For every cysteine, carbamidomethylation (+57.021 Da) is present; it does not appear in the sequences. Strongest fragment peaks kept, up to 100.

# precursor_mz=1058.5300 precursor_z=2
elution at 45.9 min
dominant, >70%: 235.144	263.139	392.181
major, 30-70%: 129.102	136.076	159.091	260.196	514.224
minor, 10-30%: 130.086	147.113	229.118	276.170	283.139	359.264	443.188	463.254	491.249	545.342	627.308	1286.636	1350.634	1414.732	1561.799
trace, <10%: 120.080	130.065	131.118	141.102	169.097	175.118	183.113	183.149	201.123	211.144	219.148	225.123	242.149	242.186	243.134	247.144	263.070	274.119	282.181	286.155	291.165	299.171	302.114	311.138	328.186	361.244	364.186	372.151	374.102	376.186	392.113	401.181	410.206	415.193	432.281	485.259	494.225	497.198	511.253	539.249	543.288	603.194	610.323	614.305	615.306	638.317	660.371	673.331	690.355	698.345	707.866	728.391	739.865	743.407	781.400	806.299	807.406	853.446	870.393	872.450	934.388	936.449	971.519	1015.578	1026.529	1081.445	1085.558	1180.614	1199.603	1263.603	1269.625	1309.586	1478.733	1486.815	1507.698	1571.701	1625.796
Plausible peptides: {"YVEVFKSNNVEM[+15.9949]DWVLK": "99%"}
Modifications: oxidation on M12; Formula: C97H146N22O29S; Matched intensity: 74%; Backbone bonds with an ion: 13 of 16; Protein match: Heterogeneous nuclear ribonucleoprotein H (HNRNPH1, P31943); Precursor neutral mass: 2115.045 Da; Order not fixed by the main ion series: Y1-V2, N8-V10
Peaks accounted for: 147.11 is y1+ | 260.20 is y2+ | 359.26 is y3+ | 545.34 is y4+ | 660.37 is y5+ | 807.41 is y6+ | 936.45 is y7+ | 1263.60 is y10+ | 1350.63 is y11+ | 1478.73 is y12+ | 739.87 is y12++ | 1625.80 is y13+ | 263.14 is b2+ | 392.18 is b3+ | 491.25 is b4+ | 638.32 is b5+ | 853.45 is b7+ | 1571.70 is b13+ | 129.10 is y1-H2O+ | 130.09 is y1-NH3+ | 242.19 is y2-H2O+ | 743.41 is y6-CH4SO+ | 872.45 is y7-CH4SO+ | 971.52 is y8-CH4SO+ | 1085.56 is y9-CH4SO+ | 1199.60 is y10-CH4SO+ | 1286.64 is y11-CH4SO+ | 1414.73 is y12-CH4SO+ | 707.87 is y12-CH4SO++ | 1561.80 is y13-CH4SO+ | 1507.70 is b13-CH4SO+ | 870.39 is b14-H2O++ | 235.14 is a2+ | 364.19 is a3+ | 463.25 is a4+ | 610.32 is a5+ | 1026.53 is precursor-CH4SO++ | 201.12 is internal VE-CO | 219.15 is internal VF-CO | 229.12 is internal VE | 247.14 is internal VF | 263.07 is internal M[+15.9949]D | 274.12 is internal DW-CO | 276.17 is internal FK | 286.16 is internal WV | 302.11 is internal DW | 328.19 is internal VEV | 374.10 is internal EM[+15.9949]D-H2O | 376.19 is internal EVF | 392.11 is internal EM[+15.9949]D | 401.18 is internal DWV | 415.19 is internal SNNV | 120.08 is Imm-F | 136.08 is Imm-Y | 159.09 is Imm-W

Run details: The material is from Homo sapiens. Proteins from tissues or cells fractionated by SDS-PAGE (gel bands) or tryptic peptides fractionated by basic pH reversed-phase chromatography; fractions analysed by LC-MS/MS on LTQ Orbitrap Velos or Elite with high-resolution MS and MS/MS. Experimental condition: clinical group: histologically normal; time: fetal; material: heart; extract: basic reversed-phase peptide fractionation; method: basic reversed-phase fractionation, LTQ Orbitrap Elite; fraction: 21. Digestion: trypsin. Precursors were fragmented using HCD.